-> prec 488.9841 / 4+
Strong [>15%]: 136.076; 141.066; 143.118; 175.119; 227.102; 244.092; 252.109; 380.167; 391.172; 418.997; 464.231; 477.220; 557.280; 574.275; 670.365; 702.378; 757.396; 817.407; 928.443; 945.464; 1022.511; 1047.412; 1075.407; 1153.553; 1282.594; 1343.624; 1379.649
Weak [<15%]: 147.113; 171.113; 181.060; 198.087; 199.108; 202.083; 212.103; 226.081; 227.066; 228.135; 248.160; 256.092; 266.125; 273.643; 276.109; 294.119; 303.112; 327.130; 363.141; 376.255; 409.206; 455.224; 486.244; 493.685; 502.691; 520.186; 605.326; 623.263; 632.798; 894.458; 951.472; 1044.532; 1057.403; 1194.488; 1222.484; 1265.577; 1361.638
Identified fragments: 175.119 [y1 +R], 486.244 [y4 +SSH], 557.280 [y5 +A], 670.365 [y6 +L], 757.396 [y7 +S], 894.458 [y8 +H], 951.472 [y9 +G], 1022.511 [y10 +A], 1153.553 [y11 +M], 1282.594 [y12 +E], 1379.649 [y13 +P], 252.109 [b2 +[Carbamidomethyl]-GH], 380.167 [b3 +Q], 477.220 [b4 +P], 574.275 [b5 +P], 1265.577 [y12-NH3], 632.798 [y12-H2O++], 1361.638 [y13-H2O], 363.141 [b3-NH3], 266.125 [internal AGH], 623.263 [internal PEMAGH]
Hits:
  [Carbamidomethyl]-GHQPPPEMAGHSLASSHR - 0.55
  GH[Carbamidomethyl]QPPPEMAGHSLASSHR - 0.20
Observed mass: 1951.907 Da

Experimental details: Organism: Homo sapiens. Sample conditions: material: cerebrospinal fluid. Protein digestion was performed with trypsin. Acquisition instrument: Q Exactive. Peaks come from MaxQuant's processed lists, in which most multiply charged fragments are given as 1+.